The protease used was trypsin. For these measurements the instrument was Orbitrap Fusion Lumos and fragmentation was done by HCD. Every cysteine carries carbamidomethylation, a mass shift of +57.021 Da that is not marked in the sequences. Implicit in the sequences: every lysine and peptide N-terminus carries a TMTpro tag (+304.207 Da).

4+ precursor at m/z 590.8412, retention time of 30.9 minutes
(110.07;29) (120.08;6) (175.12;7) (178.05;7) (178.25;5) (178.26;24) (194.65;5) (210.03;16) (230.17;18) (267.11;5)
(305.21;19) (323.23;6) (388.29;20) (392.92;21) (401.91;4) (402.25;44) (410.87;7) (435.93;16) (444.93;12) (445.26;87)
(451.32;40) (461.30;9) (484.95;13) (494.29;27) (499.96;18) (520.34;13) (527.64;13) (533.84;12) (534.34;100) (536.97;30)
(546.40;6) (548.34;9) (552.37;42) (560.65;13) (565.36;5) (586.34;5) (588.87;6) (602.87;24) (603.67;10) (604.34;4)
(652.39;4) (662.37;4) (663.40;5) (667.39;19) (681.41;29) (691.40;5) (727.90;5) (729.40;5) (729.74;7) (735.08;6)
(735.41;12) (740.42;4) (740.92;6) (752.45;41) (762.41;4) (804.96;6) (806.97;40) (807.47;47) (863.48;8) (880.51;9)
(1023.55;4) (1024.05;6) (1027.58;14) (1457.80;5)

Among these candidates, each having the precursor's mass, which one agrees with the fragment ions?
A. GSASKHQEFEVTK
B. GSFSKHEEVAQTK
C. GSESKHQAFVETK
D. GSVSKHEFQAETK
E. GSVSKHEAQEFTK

It is D, GSVSKHEFQAETK.

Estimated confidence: firm
Matched peaks:
534.34 b5^2
445.26 b7^3
402.25 b6^3
552.37 y2
752.45 y4
451.32 y1
536.97 b9^3
681.41 y3
110.07 H immonium
494.29 b8^3
602.87 b6^2
667.39 b7^2
305.21 intact tag
1027.58 y6
560.65 b10^3
520.34 a3
603.67 b11^3
880.51 y5
548.34 b3
804.96 b9^2
740.92 b8^2
120.08 F immonium
586.34 precursor-18^4
663.40 y3-18
267.11 HE internal